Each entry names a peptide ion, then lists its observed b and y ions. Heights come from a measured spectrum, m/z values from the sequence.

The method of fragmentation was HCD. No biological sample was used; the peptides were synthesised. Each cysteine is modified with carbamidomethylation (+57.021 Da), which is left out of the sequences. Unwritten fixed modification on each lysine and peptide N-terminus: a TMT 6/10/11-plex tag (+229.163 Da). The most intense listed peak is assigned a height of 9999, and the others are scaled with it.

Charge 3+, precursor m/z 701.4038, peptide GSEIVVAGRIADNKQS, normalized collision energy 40
234.108 , 200 <y2>; 287.192 , 1600 <b1>; 374.224 , 1400 <b2>; 503.266 , 7001 <b3>; 549.827 , 2800 <b9++>
591.366 , 1500 <y3>; 606.369 , 300 <b10++>; 609.344 , 400 <y9++>; 616.350 , 9301 <b4>; 641.888 , 800 <b11++>
644.862 , 500 <y10++>; 694.396 , 700 <y11++>; 699.401 , 9999 <b12++>; 705.409 , 7499 <y4>; 715.419 , 9901 <b5>
743.931 , 800 <y12++>; 756.423 , 600 <b13++>; 800.473 , 1000 <y13++>; 814.487 , 3601 <b6>; 820.436 , 1899 <y5>
864.994 , 700 <y14++>; 885.524 , 1300 <b7>; 891.473 , 2199 <y6>; 908.510 , 500 <y15++>; 942.546 , 900 <b8>
1004.557 , 1600 <y7>; 1288.717 , 300 <y10>; 1387.786 , 300 <y11>; 1397.795 , 400 <b12>

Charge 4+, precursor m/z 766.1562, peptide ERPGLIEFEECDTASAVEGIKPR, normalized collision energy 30
175.119 , 3100 <y1>; 258.161 , 1000 <b2++>; 272.172 , 3300 <y2>; 315.218 , 400 <y3++>; 335.198 , 500 <b4++>
359.213 , 700 <b1>; 371.760 , 300 <y4++>; 391.740 , 1000 <b5++>; 400.271 , 8998 <y5++>; 448.282 , 1600 <b6++>
464.793 , 1000 <y6++>; 512.803 , 7402 <b7++>; 514.327 , 2300 <y7++>; 515.314 , 5898 <b2>; 549.845 , 2099 <y8++>
586.337 , 3601 <b8++>; 593.361 , 3601 <y9++>; 612.367 , 1200 <b3>; 628.880 , 3401 <y10++>; 650.859 , 8598 <b9++>
679.404 , 7099 <y11++>; 715.380 , 7997 <b10++>; 736.917 , 3601 <y12++>; 795.395 , 2500 <b11++>; 799.535 , 4199 <y5>
816.932 , 5000 <y13++>; 817.419 , 4499 <y20+++>; 852.909 , 9999 <b12++>; 881.454 , 4799 <y14++>; 903.432 , 2800 <b13++>
928.578 , 4499 <y6>; 930.818 , 600 <b21+++>; 945.975 , 1999 <y15++>; 963.169 , 900 <b22+++>; 982.467 , 1999 <b15++>
1017.986 , 1899 <b16++>; 1019.509 , 2199 <y16++>; 1024.599 , 1400 <b7>; 1027.646 , 2600 <y7>; 1067.520 , 700 <b17++>
1098.683 , 1600 <y8>; 1132.041 , 1200 <b18++>; 1140.573 , 500 <y18++>; 1185.715 , 2099 <y9>; 1256.752 , 800 <y10>
1300.710 , 900 <b9>; 1357.800 , 400 <y11>; 1429.752 , 600 <b10>; 1472.827 , 300 <y12>

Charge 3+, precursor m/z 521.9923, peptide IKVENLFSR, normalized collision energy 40
175.119 , 4199 <y1>; 262.151 , 800 <y2>; 343.254 , 1200 <b1>; 350.760 , 1400 <b2++>; 400.294 , 1100 <b3++>
409.219 , 800 <y3>; 464.815 , 3401 <b4++>; 521.837 , 9999 <b5++>; 578.379 , 3999 <b6++>; 611.361 , 2099 <y8++>
636.346 , 1999 <y5>; 651.913 , 1000 <b7++>; 695.429 , 1899 <b8++>; 765.389 , 1400 <y6>; 864.457 , 1400 <y7>
928.623 , 100 <b4>; 1042.666 , 500 <b5>; 1221.715 , 200 <y8>

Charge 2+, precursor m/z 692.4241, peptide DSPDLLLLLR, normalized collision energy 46
175.119 , 5497 <y1>; 288.203 , 700 <y2>; 345.197 , 3401 <b1>; 401.287 , 600 <y3>; 432.229 , 1800 <b2>
514.371 , 500 <y4>; 627.455 , 500 <y5>; 644.309 , 9999 <b4>; 740.539 , 3100 <y6>; 757.393 , 6000 <b5>
855.566 , 300 <y7>; 870.477 , 3501 <b6>; 952.619 , 700 <y8>; 983.561 , 800 <b7>; 1039.651 , 1600 <y9>

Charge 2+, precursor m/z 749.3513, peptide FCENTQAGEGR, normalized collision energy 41
175.119 , 4799 <y1>; 232.140 , 9999 <y2>; 361.183 , 600 <y3>; 377.239 , 5000 <b1>; 418.204 , 2600 <y4>
489.242 , 2900 <y5>; 537.269 , 4399 <b2>; 617.300 , 1600 <y6>; 666.312 , 4799 <b3>; 718.348 , 1800 <y7>
780.355 , 6000 <b4>; 832.391 , 3501 <y8>; 881.402 , 3300 <b5>; 961.433 , 1700 <y9>; 1009.461 , 2800 <b6>
1080.498 , 1100 <b7>; 1121.464 , 3501 <y10>; 1137.520 , 900 <b8>; 1266.562 , 700 <b9>